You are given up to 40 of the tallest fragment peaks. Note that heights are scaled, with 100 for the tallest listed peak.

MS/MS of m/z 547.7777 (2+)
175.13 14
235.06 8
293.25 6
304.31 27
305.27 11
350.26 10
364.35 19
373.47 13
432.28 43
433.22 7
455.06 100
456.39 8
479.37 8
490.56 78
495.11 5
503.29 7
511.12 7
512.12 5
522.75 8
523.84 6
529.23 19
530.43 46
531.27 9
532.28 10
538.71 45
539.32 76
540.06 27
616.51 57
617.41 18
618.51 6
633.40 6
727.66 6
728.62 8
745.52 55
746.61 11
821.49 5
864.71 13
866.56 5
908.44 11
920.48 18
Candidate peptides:
  DAYEALKER, 99%
Elemental formula: C47H75N13O17; Theoretical neutral mass: 1093.5404 Da; Explained intensity: 66%; Backbone bonds with an ion: 7 of 8; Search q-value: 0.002; Protein match: Methyltransferase domain-containing protein (SAMN02745229_02741, A0A1M5ZVN8); Species: Butyrivibrio fibrisolvens; Observed mass: 1093.541 Da; Order not shown by the fragments: A5-L6
Ion assignments: y1+ (175.13); y2+ (304.31); b3+ (350.26); y6-H2O++ (364.35); y6++ (373.47); y3+ (432.28); y3+ M+1 (433.22); y7++ (455.06); b4+ (479.37); y8++ (490.56); b5-H2O+ (532.28); precursor-H2O++ (538.71); y5+ (616.51); y5+ M+1 (617.41); y6-H2O+ (727.66); y6-NH3+ (728.62); y6+ (745.52); y6+ M+1 (746.61); y7+ (908.44); b8+ (920.48)

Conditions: The enzyme used for digestion was trypsin. Which fragmentation method? CID. Fragment m/z values are accurate only to about 0.5.